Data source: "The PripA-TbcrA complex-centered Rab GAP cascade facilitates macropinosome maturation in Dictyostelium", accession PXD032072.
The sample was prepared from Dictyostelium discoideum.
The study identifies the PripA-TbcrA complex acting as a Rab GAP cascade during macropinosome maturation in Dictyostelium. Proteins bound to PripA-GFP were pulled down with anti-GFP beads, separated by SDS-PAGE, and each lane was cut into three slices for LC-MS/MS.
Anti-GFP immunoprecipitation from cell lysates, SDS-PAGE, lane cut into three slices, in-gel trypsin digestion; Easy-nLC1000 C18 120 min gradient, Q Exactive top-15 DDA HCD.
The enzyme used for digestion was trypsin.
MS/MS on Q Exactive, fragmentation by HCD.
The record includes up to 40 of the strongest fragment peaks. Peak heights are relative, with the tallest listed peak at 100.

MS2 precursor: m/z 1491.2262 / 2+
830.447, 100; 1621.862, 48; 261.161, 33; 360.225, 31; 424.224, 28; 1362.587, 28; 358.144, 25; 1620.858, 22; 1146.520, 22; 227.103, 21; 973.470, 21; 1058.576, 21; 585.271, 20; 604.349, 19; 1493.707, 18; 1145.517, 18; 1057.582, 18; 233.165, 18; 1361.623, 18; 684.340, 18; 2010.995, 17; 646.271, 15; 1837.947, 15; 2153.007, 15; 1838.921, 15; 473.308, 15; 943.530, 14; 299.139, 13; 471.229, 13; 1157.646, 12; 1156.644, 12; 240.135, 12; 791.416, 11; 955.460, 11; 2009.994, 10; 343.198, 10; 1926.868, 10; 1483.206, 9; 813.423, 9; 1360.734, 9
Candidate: LFYYEKEGDSEPYGFVNLPEMINVK
Conf.: 99%
PTMs: none
Chemical formula: C139H201N29O42S
Mass error: +5.8 ppm
Organism: Dictyostelium discoideum
Order taken from the database: L1-F2, Y4-E7, G8-D9, S10-E11, P12-Y13, G14-F15, P19-E20, N23-K25
Fragment assignments: 360.23 -> y3 +NVK, 473.31 -> y4 +I, 604.35 -> y5 +M, 830.45 -> y7 +PE, 943.53 -> y8 +L, 1057.58 -> y9 +N, 1156.64 -> y10 +V, 1360.73 -> y12 +GF, 1620.86 -> y14 +PY, 261.16 -> b2 +LF, 424.22 -> b3 +Y, 973.47 -> b7, 1145.52 -> b9 +GD, 343.20 -> y3-NH3, 813.42 -> y7-NH3, 955.46 -> b7-H2O, 233.17 -> a2, 227.10 -> EP internal, 358.14 -> PEM internal, 471.23 -> LPEM internal, 585.27 -> PEMIN internal, 684.34 -> PEMINV internal, 1146.52 -> b9+i, 1157.65 -> y10+i